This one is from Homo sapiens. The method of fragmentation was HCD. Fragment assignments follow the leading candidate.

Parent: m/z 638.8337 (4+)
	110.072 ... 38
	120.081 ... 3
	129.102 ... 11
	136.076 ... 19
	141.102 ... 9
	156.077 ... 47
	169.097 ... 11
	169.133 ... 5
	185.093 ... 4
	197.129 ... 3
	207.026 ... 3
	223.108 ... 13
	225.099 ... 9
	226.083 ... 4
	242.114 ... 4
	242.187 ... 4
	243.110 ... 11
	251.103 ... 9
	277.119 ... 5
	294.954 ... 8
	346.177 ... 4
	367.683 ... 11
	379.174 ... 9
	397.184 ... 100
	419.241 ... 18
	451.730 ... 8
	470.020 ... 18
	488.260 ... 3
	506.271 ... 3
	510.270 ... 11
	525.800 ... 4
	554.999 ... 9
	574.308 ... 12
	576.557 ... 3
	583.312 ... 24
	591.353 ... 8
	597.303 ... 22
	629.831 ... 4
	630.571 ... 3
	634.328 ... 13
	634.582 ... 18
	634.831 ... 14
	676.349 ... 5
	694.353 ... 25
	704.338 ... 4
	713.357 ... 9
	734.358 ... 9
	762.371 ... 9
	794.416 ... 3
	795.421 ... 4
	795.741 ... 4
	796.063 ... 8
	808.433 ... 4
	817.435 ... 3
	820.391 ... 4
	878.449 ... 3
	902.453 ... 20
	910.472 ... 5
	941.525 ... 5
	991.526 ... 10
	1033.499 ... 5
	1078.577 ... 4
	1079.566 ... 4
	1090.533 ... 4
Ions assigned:
y4 397.184
y1 156.077
Imm-H 110.072
y14^2 694.353
b10^2 583.312
y6 597.303
y9 902.453
Imm-Y 136.076
p-17^4 634.582
p-17^4 isotope 634.831
a2 223.108
p-18^4 634.328
b10-18^2 574.308
y5 510.270
y7^2 367.683
y2 243.110
int PA 169.097
y2-18 225.099
int PA-28 141.102
y4-18 379.174
b2 251.103
y7 734.358
b5 591.353
y9^2 451.730
b8 941.525
int PGS 242.114
b3-18 346.177
int SP 185.093
y11 1090.533
b9 1078.577
int LK 242.187
int PAHSI 506.271
Sequence: YSLKVHVNHSPSISTPAHSIPGSH 0.99
Mods: none
Intensity explained: 73%
Cleavages seen: 13 of 23
Protein match: Calcium-activated chloride channel regulator 2 (CLCA2, Q9UQC9)
Location: 685-708
Precursor neutral mass: 2551.306 Da